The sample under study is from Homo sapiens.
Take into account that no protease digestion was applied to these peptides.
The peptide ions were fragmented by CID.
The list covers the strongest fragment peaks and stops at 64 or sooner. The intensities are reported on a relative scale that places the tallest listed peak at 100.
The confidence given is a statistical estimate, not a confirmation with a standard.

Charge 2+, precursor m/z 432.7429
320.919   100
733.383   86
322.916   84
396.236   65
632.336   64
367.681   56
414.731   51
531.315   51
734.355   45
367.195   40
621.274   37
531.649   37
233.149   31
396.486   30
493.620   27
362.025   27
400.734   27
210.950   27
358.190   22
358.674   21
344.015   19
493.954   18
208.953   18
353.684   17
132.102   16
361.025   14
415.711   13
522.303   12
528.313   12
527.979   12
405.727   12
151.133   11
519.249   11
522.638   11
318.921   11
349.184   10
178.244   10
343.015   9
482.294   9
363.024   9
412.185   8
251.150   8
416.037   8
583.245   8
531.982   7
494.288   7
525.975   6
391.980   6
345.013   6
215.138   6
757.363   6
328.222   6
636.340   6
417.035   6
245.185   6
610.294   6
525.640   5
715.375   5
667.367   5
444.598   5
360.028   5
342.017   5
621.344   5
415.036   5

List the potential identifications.
SRTSSLTL, good, 90%

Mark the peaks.
132.102 -> y(1); 215.138 -> y(2)-H2O; 233.149 -> y(2); 328.222 -> y(3)-H2O; 358.190 -> b(7)-H2O++; 367.195 -> b(7)++; 519.249 -> b(5); 621.344 -> y(6); 632.336 -> b(6); 715.375 -> b(7)-H2O; 733.383 -> b(7)

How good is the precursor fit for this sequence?
Error 0.0 ppm vs. calculated m/z 432.7429.

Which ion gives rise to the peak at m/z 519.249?
Ion: b(5). m/z: 519.249. Corresponds to the first 5 residues (SRTSS), charge 1+.